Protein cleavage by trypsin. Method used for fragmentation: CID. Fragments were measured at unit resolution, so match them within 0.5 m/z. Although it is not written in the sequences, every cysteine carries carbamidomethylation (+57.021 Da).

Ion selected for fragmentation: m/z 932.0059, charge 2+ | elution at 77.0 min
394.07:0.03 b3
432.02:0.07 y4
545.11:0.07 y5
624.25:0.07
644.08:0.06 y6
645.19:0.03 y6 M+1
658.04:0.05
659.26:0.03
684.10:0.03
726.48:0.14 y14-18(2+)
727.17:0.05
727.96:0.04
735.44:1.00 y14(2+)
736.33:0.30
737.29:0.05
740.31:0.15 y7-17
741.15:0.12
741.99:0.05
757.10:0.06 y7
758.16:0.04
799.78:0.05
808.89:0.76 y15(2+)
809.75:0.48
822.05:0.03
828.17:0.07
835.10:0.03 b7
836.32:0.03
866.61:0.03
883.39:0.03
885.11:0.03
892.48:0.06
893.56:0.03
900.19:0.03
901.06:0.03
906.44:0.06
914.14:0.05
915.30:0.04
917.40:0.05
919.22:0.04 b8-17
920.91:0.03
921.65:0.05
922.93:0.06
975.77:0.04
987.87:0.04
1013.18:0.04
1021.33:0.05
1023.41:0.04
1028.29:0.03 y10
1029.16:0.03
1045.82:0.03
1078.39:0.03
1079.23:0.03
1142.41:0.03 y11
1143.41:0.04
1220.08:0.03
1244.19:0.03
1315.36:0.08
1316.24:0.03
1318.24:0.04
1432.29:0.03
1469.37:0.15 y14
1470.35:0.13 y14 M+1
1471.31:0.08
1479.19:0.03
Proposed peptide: FVFPETNTGIIVLAEGR
Probability correct: 99%
Chemical formula: C86H135N21O25
Calculated mass: 1861.9938 Da
Precursor error: +1.8 ppm
Intensity explained: 50%
Bonds covered: 8 of 16
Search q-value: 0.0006
Neutral mass: 1861.997 Da
Residues whose order the peaks leave open: F1-V2, P4-T6, T8-I10, A14-R17